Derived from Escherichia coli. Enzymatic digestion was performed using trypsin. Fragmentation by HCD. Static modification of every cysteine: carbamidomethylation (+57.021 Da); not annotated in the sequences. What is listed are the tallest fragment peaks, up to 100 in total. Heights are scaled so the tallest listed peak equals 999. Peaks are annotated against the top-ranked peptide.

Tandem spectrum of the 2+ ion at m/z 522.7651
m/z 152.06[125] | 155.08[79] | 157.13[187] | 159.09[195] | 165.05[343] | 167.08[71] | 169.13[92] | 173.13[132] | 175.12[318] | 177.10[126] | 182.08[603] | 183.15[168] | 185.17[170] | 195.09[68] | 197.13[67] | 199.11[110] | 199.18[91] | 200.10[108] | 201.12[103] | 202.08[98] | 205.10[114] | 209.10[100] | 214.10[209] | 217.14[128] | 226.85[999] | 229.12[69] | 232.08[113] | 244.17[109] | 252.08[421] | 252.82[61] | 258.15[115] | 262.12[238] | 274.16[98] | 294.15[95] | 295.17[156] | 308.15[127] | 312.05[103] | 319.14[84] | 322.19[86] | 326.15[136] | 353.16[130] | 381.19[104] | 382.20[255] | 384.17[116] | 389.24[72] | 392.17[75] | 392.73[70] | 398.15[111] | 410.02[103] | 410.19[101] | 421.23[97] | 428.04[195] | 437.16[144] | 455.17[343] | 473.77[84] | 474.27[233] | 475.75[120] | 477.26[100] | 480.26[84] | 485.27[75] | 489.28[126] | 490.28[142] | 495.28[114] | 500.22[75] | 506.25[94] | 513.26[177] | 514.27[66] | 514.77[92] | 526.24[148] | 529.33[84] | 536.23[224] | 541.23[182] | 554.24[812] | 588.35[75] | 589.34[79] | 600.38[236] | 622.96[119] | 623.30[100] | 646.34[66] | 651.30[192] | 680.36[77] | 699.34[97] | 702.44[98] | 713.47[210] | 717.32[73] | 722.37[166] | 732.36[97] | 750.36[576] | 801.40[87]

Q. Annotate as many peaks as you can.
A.
182.08	y1
295.17	y2
398.15	b3
455.17	b4
554.24	b5
651.30	b6
326.15	b6++
750.36	b7
437.16	b4-H2O
536.23	b5-H2O
732.36	b7-H2O
526.24	a5
623.30	a6
722.37	a7
294.15	HGV internal

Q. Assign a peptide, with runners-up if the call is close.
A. EMHGVPVIY
Confidence: secure, 99%
Close rivals: none in contention

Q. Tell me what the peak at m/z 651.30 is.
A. The identity of the m/z 651.30 peak is b6: the first 6 residues (EMHGVP), charge 1+.

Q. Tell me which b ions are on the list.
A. b3, b4, b5, b6 and b7.

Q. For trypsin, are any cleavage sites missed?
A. Zero missed sites.

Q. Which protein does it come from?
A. UDP-N-acetylmuramoyl-L-alanyl-D-glutamate--2,6-diaminopimelate ligase (murE, Q8X9Z2), residues 78 to 86.